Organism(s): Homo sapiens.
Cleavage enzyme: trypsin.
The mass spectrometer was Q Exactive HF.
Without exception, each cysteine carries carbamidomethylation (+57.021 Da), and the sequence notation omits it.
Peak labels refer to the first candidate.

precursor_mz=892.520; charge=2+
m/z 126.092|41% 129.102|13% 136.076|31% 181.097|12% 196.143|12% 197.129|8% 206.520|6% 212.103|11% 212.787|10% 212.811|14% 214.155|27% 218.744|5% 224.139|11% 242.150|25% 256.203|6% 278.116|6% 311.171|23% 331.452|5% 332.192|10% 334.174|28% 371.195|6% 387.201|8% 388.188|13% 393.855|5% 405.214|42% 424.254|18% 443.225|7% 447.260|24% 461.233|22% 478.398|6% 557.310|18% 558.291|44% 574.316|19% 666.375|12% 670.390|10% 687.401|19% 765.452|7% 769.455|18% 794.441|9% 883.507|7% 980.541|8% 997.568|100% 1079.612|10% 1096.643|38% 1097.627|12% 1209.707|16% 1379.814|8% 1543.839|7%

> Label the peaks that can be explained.
332.19 = y3, 461.23 = y4, 574.32 = y5, 687.40 = y6, 997.57 = y9, 1096.64 = y10, 1209.71 = y11, 1379.81 = y12, 242.15 = b2, 405.21 = b3, 1097.63 = b9, 129.10 = y1-H2O, 443.23 = y4-H2O, 224.14 = b2-H2O, 387.20 = b3-H2O, 388.19 = b3-NH3, 557.31 = b4-H2O, 558.29 = b4-NH3, 670.39 = b5-H2O, 769.46 = b6-H2O, 980.54 = b8-H2O, 1079.61 = b9-H2O, 214.16 = a2, 883.51 = parent-H2O++, 197.13 = int(VP), 212.10 = int(PN), 311.17 = int(VPN), 334.17 = int(YK[+42.0106]), 424.25 = int(IVPN), 447.26 = int(LYK[+42.0106]), 666.38 = int(PNVLLE), 126.09 = immonium K(ac)-NH3, 136.08 = immonium Y

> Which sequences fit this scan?
QLYK[+42.0106]IVPNVLLEQGK (99%)